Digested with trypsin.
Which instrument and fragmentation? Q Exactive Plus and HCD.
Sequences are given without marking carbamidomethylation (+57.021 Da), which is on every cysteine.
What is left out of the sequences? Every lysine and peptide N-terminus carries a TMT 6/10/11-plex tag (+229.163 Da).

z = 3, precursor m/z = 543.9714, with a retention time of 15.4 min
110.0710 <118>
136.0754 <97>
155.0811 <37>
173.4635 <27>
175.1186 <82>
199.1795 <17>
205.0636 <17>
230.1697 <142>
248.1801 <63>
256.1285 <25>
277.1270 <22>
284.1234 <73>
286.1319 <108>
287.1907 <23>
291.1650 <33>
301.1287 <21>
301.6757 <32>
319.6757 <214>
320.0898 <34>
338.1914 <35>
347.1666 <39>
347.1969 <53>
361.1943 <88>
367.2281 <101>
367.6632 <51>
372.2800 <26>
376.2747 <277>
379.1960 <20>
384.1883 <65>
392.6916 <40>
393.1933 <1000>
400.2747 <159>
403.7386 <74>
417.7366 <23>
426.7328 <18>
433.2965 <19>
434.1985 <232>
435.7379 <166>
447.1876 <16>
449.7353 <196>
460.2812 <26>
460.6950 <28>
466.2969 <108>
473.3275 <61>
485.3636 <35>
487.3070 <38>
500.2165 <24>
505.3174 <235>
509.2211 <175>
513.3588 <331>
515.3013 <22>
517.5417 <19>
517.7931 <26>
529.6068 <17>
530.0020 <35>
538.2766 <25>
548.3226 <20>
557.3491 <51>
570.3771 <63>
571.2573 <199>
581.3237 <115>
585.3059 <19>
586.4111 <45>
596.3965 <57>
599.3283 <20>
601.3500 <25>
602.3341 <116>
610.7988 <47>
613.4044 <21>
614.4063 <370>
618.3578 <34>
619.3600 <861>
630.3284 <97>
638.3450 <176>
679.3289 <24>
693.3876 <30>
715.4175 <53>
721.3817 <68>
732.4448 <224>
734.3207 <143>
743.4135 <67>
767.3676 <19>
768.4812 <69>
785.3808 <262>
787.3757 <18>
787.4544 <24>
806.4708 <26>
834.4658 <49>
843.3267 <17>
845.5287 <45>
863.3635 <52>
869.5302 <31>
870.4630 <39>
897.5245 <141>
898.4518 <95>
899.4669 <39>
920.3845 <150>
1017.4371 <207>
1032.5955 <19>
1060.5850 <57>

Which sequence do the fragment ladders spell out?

Neutral precursor mass: 1628.892 Da, from m/z 543.9714 at charge 3+.

The y series is read from the C-terminus and starts from water plus a proton (19.018):
y1 376.2747: +357.2569 = K(+229.16)
y2 505.3174: +129.0427 = E
y3 619.3600: +114.0426 = N
y4 732.4448: +113.0848 = L/I
y5 845.5287: +113.0839 = L/I
From the last y ion to the whole peptide (MH+): 784.37 = an unresolved gap

b ladder, starting at 1.007 for a proton, read from the N-terminus:
b1 367.2281: +366.2208 = H with the terminal +229.16
b2 466.2969: +99.0688 = V
b3 581.3237: +115.0268 = perhaps D
b4 638.3450: +57.0213 = G
b5 785.3808: +147.0358 = M(+15.99)

What the steps support is HV[115.0268]GM(ox)LLNEK; they leave the rest open. Read L as L or I.

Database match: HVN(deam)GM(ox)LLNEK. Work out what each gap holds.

Gap 115.0268 -> N(deam) (115.027)
Calculated mass 1628.896 Da; observed 1628.892 Da.

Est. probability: 99%
Fragment ions:
- y1, 376.2747
- y2, 505.3174
- y3, 619.3600
- y4, 732.4448
- y5, 845.5287
- b1, 367.2281
- b2, 466.2969
- b3, 581.3237
- b3++, 291.1650
- b4, 638.3450
- b4++, 319.6757
- b5, 785.3808
- b5++, 393.1933
- b6++, 449.7353
- y2-H2O, 487.3070
- y3-H2O, 601.3500
- y3-NH3, 602.3341
- y4-NH3, 715.4175
- b5-CH4SO, 721.3817
- b5-H2O, 767.3676
- b5-H2O++, 384.1883
- b6-CH4SO, 834.4658
- internal GM(ox), 205.0636
- internal N(deam)GM(ox), 320.0898
- immonium H, 110.0710
- cleaved tag, 230.1697